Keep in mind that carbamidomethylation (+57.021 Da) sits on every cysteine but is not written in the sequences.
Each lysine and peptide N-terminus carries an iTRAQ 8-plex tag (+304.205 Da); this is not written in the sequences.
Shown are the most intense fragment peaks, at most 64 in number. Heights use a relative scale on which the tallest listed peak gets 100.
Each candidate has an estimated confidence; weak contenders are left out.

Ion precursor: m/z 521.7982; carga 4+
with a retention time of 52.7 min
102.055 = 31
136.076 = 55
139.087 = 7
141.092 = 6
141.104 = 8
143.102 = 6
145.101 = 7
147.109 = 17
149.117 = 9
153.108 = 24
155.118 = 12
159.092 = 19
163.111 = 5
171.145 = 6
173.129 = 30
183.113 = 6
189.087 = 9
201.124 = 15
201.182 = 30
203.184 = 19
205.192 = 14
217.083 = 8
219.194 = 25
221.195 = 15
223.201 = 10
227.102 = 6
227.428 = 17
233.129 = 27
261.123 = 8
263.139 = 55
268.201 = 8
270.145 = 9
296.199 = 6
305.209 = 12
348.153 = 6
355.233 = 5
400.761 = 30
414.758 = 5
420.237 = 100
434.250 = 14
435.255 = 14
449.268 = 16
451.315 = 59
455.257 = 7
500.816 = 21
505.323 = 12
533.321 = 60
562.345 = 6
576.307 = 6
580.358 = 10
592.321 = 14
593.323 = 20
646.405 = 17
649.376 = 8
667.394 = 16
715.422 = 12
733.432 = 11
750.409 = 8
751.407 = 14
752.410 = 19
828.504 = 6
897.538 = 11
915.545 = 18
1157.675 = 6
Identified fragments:
451.315  y1 +K
580.358  y2 +E
667.394  y3 +S
420.237  b1 +D
533.321  b2 +L
646.405  b3 +L
733.432  b4 +S
915.545  b6 +LS[-18.0106]
1157.675  b8 +LE
562.345  y2-18
649.376  y3-18
455.257  y5-18^2+
576.307  y7-18^2+
715.422  b4-18
828.504  b5-18
897.538  b6-18
505.323  a2
270.145  internal SLS[-18.0106]
348.153  internal PYS
102.055  imm. E
136.076  imm. Y
305.209  tag ion
Top candidate: DLLSLS[-18.0106]LEPYSEK
Confidence: 45%
Alternatives: DLLS[-18.0106]LSLEPYSEK (35%)
Neutral mass: 2083.164 Da

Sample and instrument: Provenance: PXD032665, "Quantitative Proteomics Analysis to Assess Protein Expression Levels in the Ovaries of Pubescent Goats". The specimen is from Capra hircus. Sample details: strain: Anhui white goat; material: ovary; itraq mix: prepubertal and pubertal ovaries. Proteins were proteolysed with trypsin. Instrument of acquisition: Q Exactive HF.